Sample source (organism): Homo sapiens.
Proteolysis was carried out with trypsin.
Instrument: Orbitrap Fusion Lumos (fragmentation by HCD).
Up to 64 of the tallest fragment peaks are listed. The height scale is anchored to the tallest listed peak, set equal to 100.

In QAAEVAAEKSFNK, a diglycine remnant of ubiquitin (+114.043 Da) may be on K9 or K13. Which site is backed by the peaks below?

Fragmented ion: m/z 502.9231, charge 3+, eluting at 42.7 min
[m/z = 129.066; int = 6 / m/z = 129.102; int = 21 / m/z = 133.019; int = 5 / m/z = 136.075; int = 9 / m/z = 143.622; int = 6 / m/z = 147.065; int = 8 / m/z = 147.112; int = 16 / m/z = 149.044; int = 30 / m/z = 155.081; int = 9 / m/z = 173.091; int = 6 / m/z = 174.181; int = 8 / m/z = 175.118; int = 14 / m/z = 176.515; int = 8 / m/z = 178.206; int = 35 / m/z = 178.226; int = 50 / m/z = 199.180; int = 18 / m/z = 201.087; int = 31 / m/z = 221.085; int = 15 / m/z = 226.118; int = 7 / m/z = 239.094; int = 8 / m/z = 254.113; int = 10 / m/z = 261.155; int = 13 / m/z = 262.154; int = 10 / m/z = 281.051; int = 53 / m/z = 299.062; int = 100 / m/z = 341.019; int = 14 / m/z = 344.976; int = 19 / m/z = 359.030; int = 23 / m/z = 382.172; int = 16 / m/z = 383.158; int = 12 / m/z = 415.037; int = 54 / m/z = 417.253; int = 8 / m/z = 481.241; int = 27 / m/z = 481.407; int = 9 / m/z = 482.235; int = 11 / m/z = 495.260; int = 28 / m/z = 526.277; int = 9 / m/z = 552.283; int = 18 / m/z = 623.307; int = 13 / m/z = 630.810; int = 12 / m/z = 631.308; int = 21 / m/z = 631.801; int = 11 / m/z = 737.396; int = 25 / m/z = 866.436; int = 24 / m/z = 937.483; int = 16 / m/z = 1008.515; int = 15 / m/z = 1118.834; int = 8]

Answer: K9 (QAAEVAAEK(gg)SFNK). Take y1+ at 147.112 and y4+ at 495.260: this evidence fits K9 and not K13.

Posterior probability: 0.99
Identified fragments:
y4+: 495.260
b5-H2O+: 481.241
y5+: 737.396
y6+: 866.436
y1-H2O+: 129.102
b6-H2O+: 552.283
b4-H2O+: 382.172
y1+: 147.112
y7+: 937.483
y8+: 1008.515
y2+: 261.155
b7-H2O+: 623.307
b4-NH3+: 383.158
b3-NH3+: 254.113